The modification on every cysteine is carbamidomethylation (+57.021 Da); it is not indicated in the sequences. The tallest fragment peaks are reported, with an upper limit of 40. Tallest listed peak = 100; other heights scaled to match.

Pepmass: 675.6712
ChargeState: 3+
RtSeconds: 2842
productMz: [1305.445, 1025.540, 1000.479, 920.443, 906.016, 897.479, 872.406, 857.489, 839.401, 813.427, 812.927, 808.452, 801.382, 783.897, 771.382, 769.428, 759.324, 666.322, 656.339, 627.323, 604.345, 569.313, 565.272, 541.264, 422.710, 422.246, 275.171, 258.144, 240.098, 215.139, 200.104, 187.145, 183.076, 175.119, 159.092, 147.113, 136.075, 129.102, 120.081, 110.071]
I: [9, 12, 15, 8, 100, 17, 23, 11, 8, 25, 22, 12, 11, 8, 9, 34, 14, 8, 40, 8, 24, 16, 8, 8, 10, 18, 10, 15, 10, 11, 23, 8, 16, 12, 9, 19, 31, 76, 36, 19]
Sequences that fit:
- AQMQHYLQQQISFFQK	almost certain
PTMs: none | Chemical formula: C92H137N25O25S | Monoisotopic mass: 2023.9938 Da | Precursor mass error: -1.0 ppm | Measured neutral mass: 2023.992 Da
Matched peaks:
* 147.11 = y1
* 275.17 = y2
* 422.25 = y3
* 569.31 = y4
* 656.34 = y5
* 769.43 = y6
* 897.48 = y7
* 1025.54 = y8
* 783.90 = y12^2+
* 200.10 = b2
* 759.32 = b6
* 872.41 = b7
* 1000.48 = b8
* 129.10 = y1-H2O
* 258.14 = y2-NH3
* 183.08 = b2-NH3
* 110.07 = imm(H)
* 120.08 = imm(F)
* 136.08 = imm(Y)

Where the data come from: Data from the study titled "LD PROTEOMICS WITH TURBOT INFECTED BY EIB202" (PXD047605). The sample is from Scophthalmus maximus. Conditions of this sample: material: liver lipid droplets; time: 48 hours post-injection; treatment: PBS injection (control). The protease used was trypsin. How were the spectra acquired? On Q Exactive HF, using HCD.